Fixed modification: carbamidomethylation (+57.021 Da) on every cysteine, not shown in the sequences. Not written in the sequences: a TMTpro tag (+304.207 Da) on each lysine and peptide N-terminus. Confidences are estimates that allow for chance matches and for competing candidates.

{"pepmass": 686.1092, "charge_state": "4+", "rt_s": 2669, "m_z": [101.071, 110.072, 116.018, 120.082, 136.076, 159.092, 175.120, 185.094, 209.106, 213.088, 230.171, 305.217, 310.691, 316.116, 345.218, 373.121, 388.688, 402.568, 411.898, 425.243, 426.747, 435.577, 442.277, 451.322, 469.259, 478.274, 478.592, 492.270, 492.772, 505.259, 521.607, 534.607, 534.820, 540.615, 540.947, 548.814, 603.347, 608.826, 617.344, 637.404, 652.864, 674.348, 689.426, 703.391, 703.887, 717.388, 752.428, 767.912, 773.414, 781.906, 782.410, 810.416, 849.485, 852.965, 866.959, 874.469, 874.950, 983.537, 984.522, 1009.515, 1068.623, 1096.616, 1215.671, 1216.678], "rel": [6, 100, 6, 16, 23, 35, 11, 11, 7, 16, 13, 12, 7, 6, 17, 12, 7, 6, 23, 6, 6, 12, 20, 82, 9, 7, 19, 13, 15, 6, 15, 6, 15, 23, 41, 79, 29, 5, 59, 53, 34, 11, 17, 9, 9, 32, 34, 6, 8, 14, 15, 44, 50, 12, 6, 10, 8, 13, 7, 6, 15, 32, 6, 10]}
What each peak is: 451.322 y1 | 637.404 y2 | 752.428 y3 | 849.485 y4 | 425.243 y4²⁺ | 1009.515 y5 | 505.259 y5²⁺ | 689.426 b3 | 345.218 b3²⁺ | 426.747 b4²⁺ | 983.537 b5 | 492.270 b5²⁺ | 1096.616 b6 | 548.814 b6²⁺ | 617.344 b7²⁺ | 411.898 b7³⁺ | 652.864 b8²⁺ | 435.577 b8³⁺ | 717.388 b9²⁺ | 478.592 b9³⁺ | 781.906 b10²⁺ | 521.607 b10³⁺ | 810.416 b11²⁺ | 540.615 b11³⁺ | 866.959 b12²⁺ | 310.691 y2-NH3²⁺ | 1215.671 b7-H2O | 608.826 b7-NH3²⁺ | 1068.623 a6 | 185.094 internal PD-CO | 209.106 internal HA | 213.088 internal PD | 316.116 internal EEG | 373.121 internal CPD | 110.072 imm H | 136.076 imm Y | 159.092 imm W | 305.217 tag ion | 492.772 b5²⁺ isotope | 540.947 b11³⁺ isotope | 782.410 b10²⁺ isotope
Putative IDs: {"RIDYMLHAEEGLCPDWK": "99%"}
Formula: C110[13C]14H191N27[15N]4O34S2 | Explained intensity: 81% | Backbone bonds with an ion: 14 of 16 | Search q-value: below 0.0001 | Source protein: Sphingomyelin phosphodiesterase 3 (Smpd3, Q9JJY3) | Residues: 605-621 | Protein's organism: Mus musculus | Order not shown by the fragments: R1-D3

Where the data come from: The sample originates from Mus musculus. The sample: material: medial prefrontal cortex. Proteins were subjected to digestion with trypsin. Spectra from Orbitrap Fusion Lumos.